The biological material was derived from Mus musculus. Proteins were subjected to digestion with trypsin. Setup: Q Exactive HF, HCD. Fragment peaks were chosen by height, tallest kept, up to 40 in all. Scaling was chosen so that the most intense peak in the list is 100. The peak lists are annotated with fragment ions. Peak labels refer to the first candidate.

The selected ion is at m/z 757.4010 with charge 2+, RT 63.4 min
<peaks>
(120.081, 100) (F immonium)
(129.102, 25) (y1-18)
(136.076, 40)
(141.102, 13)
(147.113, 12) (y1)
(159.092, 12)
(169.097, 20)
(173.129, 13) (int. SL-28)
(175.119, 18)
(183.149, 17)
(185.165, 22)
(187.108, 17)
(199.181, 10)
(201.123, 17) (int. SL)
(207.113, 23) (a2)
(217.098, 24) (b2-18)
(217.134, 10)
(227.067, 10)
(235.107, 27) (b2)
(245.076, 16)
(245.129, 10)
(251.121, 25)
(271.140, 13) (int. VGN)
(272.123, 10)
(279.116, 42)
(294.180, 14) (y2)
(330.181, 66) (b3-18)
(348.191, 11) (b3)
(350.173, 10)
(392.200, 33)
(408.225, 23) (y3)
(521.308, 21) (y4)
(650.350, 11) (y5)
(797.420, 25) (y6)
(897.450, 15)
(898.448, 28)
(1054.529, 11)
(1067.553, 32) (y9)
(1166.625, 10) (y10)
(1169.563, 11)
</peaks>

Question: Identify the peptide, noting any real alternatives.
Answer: FSLVGNVFELNFK
Conf.: good